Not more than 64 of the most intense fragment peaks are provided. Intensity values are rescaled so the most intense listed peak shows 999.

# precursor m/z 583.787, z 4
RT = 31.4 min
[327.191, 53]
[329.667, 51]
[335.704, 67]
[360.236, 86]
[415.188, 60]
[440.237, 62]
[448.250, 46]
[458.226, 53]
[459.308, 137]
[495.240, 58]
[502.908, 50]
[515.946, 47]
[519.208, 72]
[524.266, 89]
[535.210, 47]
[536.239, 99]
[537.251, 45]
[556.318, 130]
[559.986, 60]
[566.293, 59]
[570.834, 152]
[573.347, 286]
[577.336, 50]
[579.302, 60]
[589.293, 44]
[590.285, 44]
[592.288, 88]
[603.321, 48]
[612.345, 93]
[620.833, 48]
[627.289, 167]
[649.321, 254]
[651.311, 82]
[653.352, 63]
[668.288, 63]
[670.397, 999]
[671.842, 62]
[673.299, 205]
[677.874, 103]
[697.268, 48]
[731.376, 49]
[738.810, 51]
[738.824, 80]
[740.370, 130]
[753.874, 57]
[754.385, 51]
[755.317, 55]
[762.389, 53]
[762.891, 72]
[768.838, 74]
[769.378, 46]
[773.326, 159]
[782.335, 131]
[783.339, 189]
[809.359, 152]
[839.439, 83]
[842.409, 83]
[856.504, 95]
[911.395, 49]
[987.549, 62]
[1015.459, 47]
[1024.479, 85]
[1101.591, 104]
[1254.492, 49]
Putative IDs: {"KYEDIC[+57.0215]PSTHNMSVPNVK[+57.0215]R": "75%", "something unlisted": "25%"}
Precursor neutral mass: 2331.119 Da
Interpreted peaks:
327.191: y5-NH3++
335.704: y5++
360.236: y2
459.308: y3
519.208: b4-NH3
536.239: b4
556.318: y4-NH3
573.347: y4
649.321: b5
668.288: int. PSTHNM
670.397: y5
673.299: b11++
738.810: b12++
753.874: y13-NH3++
762.389: y13++
762.891: y13++ isotope
773.326: b13-H2O++
782.335: b13++
809.359: b6
842.409: y14++
856.504: y7
987.549: y8
1101.591: y9

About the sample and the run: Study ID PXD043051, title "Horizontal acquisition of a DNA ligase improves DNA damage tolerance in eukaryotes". Species of origin: Adineta vaga. The sample: material: whole animal soluble protein extract. Proteolytic enzyme: trypsin. Spectrometer: timsTOF Pro.